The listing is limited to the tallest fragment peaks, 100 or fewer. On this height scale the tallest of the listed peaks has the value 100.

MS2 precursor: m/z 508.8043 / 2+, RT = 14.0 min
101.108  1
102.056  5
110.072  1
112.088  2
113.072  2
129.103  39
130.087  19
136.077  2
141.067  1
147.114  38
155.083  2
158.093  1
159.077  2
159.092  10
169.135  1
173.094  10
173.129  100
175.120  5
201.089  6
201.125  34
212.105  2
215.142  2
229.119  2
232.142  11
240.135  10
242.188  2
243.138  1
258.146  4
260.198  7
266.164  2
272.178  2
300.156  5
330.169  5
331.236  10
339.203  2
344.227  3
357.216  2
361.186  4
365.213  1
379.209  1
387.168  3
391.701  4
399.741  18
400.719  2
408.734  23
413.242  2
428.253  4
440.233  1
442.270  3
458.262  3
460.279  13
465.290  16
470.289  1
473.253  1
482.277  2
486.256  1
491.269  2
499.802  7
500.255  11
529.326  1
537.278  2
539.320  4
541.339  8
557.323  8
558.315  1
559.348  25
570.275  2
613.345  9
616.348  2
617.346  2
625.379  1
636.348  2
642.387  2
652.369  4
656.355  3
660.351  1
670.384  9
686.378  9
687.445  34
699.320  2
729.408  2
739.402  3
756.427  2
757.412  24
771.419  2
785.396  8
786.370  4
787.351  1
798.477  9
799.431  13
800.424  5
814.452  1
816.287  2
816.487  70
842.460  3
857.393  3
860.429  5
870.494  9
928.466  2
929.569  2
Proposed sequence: SLEKVEALK
Estimated probability: 0.99
Other contenders: -
Modifications: none
Molecular formula: C45H81N11O15
Monoisotopic mass: 1015.5914 Da
Precursor mass error: +2.6 ppm
Matched intensity: 73%
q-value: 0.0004
Termini: one end was not made by the enzyme
Residues whose order the peaks leave open: none
Fragment assignments:
* 101.108 = imm K
* 102.056 = imm E
* 129.103 = y1-H2O+
* 130.087 = y1-NH3+
* 147.114 = y1+
* 173.094 = EA-CO internal
* 173.129 = a2+
* 201.089 = EA internal
* 201.125 = b2+
* 215.142 = LE-CO internal
* 229.119 = VE internal
* 240.135 = EK-H2O internal
* 242.188 = y2-H2O+
* 243.138 = LE internal
* 258.146 = EK internal
* 260.198 = y2+
* 300.156 = VEA internal
* 330.169 = b3+
* 331.236 = y3+
* 339.203 = EKV-H2O internal
* 344.227 = y6++
* 357.216 = EKV internal
* 379.209 = b7++
* 399.741 = y7-H2O++
* 413.242 = VEAL internal
* 428.253 = KVEA internal
* 442.270 = y4-H2O+
* 458.262 = b4+
* 460.279 = y4+
* 465.290 = y8++
* 486.256 = EKVE internal
* 499.802 = parent-H2O++
* 539.320 = b5-H2O+
* 541.339 = y5-H2O+
* 559.348 = y5+
* 686.378 = b6+
* 687.445 = y6+
* 739.402 = b7-H2O+
* 757.412 = b7+
* 798.477 = y7-H2O+
* 816.487 = y7+
* 870.494 = b8+
* 929.569 = y8+

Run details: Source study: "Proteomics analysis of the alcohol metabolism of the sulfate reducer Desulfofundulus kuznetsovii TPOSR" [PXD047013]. The sample derives from Desulfofundulus sp. TPOSR. Digestion was done with trypsin. Mass spectrometer Orbitrap Exploris 480, fragmentation HCD.